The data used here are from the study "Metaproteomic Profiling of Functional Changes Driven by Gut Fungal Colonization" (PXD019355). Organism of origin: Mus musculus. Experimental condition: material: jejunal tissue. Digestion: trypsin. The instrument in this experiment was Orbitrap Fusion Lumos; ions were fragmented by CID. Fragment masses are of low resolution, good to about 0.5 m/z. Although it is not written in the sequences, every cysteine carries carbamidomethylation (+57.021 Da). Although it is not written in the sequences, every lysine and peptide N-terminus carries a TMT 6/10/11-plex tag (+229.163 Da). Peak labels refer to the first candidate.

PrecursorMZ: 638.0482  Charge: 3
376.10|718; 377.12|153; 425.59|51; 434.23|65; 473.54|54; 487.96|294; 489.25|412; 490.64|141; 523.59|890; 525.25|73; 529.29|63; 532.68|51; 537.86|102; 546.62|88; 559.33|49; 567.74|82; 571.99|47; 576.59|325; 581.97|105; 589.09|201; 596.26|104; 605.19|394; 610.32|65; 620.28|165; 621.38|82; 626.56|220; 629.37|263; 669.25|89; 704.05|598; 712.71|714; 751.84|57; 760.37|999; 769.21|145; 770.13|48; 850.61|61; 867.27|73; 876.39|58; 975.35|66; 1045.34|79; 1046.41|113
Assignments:
376.10	y1
489.25	y2
867.27	y5
434.23	y5(2+)
576.59	y8(2+)
704.05	y11(2+)
487.96	b7(2+)
1045.34	b8
523.59	b8(2+)
605.19	b9(2+)
669.25	b10(2+)
712.71	b11(2+)
769.21	b12(2+)
567.74	y8-NH3(2+) or y8-H2O(2+)
377.12	y1 isotope
Top hit: IYALANVAYQSLK
Posterior probability: 85%
Modifications: only the fixed ones | Monoisotopic mass: 1911.1235 Da | Taxon: Mus musculus